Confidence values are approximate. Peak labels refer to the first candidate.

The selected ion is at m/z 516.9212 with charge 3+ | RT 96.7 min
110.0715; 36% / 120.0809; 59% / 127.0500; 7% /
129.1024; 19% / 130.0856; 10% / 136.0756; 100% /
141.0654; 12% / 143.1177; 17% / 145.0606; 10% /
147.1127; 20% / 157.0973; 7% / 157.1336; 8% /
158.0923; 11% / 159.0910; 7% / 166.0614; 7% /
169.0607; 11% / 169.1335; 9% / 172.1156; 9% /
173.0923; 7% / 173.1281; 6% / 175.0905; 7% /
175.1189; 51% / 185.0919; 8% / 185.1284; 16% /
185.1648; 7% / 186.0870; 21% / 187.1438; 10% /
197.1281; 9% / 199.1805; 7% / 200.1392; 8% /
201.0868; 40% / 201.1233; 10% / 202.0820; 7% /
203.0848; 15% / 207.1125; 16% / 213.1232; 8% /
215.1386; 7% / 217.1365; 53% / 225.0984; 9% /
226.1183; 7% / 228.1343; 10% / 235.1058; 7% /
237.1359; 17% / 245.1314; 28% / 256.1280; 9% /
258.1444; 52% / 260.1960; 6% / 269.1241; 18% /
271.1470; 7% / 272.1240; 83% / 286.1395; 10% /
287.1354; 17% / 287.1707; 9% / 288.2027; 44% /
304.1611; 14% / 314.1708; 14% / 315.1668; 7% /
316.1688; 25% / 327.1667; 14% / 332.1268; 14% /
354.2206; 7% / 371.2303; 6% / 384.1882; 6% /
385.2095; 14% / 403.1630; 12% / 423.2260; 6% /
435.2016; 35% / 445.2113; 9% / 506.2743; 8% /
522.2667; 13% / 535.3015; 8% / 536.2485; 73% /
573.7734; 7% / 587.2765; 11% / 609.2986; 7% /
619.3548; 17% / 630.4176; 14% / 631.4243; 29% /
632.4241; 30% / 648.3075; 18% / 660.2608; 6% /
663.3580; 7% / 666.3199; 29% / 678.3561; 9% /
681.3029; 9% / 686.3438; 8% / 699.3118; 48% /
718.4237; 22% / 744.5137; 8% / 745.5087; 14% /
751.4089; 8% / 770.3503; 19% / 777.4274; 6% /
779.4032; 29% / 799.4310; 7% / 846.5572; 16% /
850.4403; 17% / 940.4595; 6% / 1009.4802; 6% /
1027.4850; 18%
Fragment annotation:
110.0715  Imm-H
136.0756  Imm-Y
145.0606  a(1)
158.0923  y(1)-NH3
175.1189  y(1)
258.1444  a(2)
286.1395  b(2)
287.1354  y(2)-NH3
304.1611  y(2)
385.2095  b(3)
435.2016  y(3)
522.2667  b(4)
536.2485  y(4)
573.7734  y(10)-H2O^2+
609.2986  b(5)
648.3075  b(6)-H2O
666.3199  b(6)
681.3029  y(5)-H2O
699.3118  y(5)
751.4089  a(7)
770.3503  y(6)
779.4032  b(7)
850.4403  b(8)
940.4595  y(8)
1009.4802  y(9)-H2O
1027.4850  y(9)
Possible identities:
- [+57.0215]-DIVHSGLAYTMER - more likely than not
Neutral mass: 1547.742 Da

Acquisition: Derived from Mus musculus. Sample details: genotype: wild type. Enzymatic digestion was performed using trypsin. How were the spectra acquired? On Q Exactive Plus, using HCD.